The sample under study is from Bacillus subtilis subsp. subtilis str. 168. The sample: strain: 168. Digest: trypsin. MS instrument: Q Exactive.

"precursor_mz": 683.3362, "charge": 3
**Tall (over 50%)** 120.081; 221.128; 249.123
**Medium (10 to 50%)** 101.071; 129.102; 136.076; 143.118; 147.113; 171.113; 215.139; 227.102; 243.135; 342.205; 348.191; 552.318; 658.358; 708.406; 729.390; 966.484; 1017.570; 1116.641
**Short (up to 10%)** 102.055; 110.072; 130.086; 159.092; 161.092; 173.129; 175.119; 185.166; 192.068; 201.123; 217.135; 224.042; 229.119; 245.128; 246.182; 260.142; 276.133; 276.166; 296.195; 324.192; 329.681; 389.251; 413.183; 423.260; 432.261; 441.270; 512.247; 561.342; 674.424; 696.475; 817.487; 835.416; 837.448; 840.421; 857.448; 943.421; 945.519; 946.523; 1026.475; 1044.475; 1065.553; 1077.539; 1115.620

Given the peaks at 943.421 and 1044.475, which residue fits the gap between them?
Taking the difference yields 101.054, in agreement with threonine (T), residue mass 101.048.

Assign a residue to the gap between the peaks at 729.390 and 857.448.
Observed 128.058, residue mass 128.059, matched to glutamine (Q).

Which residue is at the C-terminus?
Lysine, K.

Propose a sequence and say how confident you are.
FPFVHEADTFQAPEWVK (very strong, 99%)

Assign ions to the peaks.
| m/z | ion |
|---|---|
| 147.113 | y1 |
| 246.182 | y2 |
| 432.261 | y3 |
| 658.358 | y5 |
| 329.681 | y5 2+ |
| 729.390 | y6 |
| 857.448 | y7 |
| 245.128 | b2 |
| 943.421 | b8 |
| 1044.475 | b9 |
| 129.102 | y1-H2O |
| 130.086 | y1-NH3 |
| 840.421 | y7-NH3 |
| 1026.475 | b9-H2O |
| 217.135 | a2 |
| 413.183 | internal-PEW |
| 512.247 | internal-PEWV |
| 101.071 | imm(Q) |
| 102.055 | imm(E) |
| 110.072 | imm(H) |
| 120.081 | imm(F) |
| 159.092 | imm(W) |

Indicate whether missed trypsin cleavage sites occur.
Missed cleavages: none.

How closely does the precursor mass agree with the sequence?
The deviation from the calculated m/z of 683.3353 is +1.4 ppm.